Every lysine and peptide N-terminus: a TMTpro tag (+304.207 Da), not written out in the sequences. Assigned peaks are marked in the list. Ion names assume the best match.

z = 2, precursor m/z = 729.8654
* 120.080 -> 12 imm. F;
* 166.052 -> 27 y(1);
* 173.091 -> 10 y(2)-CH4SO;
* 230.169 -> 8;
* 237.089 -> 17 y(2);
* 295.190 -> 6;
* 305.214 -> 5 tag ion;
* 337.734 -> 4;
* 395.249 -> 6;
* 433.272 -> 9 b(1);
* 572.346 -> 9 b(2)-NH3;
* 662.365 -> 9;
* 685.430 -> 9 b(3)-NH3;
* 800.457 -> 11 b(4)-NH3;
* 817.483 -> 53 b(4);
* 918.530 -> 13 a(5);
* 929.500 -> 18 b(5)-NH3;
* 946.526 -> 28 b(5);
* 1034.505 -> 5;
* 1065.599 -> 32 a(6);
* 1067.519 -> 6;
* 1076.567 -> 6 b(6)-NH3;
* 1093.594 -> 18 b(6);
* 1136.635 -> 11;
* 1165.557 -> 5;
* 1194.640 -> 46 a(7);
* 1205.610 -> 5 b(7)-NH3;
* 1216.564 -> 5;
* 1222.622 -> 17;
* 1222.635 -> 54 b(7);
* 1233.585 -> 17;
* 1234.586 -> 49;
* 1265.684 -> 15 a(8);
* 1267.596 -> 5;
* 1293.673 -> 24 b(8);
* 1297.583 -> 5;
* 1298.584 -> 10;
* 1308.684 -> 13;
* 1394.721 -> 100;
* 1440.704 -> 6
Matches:
#1 QRIDEFEAM[+15.9949] [firm]
Mods: oxidation on M9
Chemical formula: C56[13C]7H100N14[15N]2O21S
Error: +1.2 ppm
Intensity explained: 59%

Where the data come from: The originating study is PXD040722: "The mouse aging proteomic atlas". Organism of origin: Mus musculus. Experimental condition: strain: C57BL/6J; genotype: wild type; mixed in run: ages 6, 15, 24 and 30 months. Proteolysis was carried out with trypsin. Which instrument? Orbitrap Fusion Lumos.